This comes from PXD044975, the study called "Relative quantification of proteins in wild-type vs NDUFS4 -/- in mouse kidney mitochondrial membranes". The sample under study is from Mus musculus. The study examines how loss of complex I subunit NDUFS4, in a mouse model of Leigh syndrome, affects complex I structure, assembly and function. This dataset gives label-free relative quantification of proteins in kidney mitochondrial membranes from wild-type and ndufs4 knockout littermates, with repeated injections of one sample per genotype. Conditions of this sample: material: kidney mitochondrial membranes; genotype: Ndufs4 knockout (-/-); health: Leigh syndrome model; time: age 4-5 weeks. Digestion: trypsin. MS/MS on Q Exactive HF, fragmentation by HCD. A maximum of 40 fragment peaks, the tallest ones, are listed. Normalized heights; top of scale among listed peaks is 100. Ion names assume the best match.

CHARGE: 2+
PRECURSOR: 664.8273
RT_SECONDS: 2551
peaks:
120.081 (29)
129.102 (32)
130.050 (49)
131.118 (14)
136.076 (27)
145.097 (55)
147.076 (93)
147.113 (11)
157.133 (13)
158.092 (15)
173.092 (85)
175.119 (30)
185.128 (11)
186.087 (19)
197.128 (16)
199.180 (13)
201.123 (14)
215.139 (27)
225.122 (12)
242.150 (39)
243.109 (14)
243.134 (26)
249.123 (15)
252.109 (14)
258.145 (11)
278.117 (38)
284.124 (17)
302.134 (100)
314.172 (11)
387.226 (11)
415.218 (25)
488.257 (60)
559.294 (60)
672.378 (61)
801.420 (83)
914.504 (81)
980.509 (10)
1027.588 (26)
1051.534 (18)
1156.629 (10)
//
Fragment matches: y1+ (147.076); y1-NH3+ (130.050); y2+ (278.117); b11+ (1051.534); b3+ (252.109)
ID: GGHVNLTMLGAMQ, likely
Precursor neutral mass: 1327.640 Da